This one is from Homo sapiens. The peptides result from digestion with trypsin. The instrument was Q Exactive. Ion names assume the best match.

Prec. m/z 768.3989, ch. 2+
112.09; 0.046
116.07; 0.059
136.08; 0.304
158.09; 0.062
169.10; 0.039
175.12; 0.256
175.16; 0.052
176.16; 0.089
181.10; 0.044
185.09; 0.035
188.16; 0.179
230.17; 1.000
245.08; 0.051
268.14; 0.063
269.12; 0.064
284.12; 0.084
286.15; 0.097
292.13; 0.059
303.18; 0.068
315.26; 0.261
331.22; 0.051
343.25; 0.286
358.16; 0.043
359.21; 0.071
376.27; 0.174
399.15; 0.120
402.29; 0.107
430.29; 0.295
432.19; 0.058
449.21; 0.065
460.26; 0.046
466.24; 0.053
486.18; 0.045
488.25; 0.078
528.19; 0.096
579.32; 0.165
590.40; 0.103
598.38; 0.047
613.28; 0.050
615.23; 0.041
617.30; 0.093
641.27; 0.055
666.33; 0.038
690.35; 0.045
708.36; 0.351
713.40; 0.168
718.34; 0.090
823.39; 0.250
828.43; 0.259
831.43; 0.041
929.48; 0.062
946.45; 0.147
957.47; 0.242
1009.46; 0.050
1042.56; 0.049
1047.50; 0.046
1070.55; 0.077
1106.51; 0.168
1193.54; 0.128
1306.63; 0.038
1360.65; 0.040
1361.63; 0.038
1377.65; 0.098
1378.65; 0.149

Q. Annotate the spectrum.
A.
m/z 175.12: y1
m/z 303.18: y2
m/z 466.24: y3
m/z 579.32: y4
m/z 708.36: y5
m/z 823.39: y6
m/z 1009.46: y8
m/z 1106.51: y9
m/z 1193.54: y10
m/z 343.25: b1
m/z 430.29: b2
m/z 598.38: b4
m/z 713.40: b5
m/z 828.43: b6
m/z 957.47: b7
m/z 1070.55: b8
m/z 158.09: y1-NH3
m/z 286.15: y2-NH3
m/z 449.21: y3-NH3
m/z 690.35: y5-H2O
m/z 315.26: a1
m/z 402.29: a2
m/z 929.48: a7
m/z 1042.56: a8
m/z 169.10: internal PA
m/z 185.09: internal SP
m/z 245.08: internal DE
m/z 284.12: internal PAD
m/z 292.13: internal YQ
m/z 358.16: internal DEL
m/z 399.15: internal PADD
m/z 528.19: internal PADDE
m/z 641.27: internal PADDEL
m/z 112.09: immonium R-NH3
m/z 136.08: immonium Y
m/z 230.17: intact tag

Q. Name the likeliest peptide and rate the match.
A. (tmt)-LSPADDELYQR
ID confidence: 99%
Looks chimeric with: (tmt)-EEETLDTIK(tmt), 2+, precursor 768.43. Ions: y1 376.27, b2 488.25, y3 590.40, b3 617.30, b4 718.34, b5 831.43, b6 946.45, b7 1047.50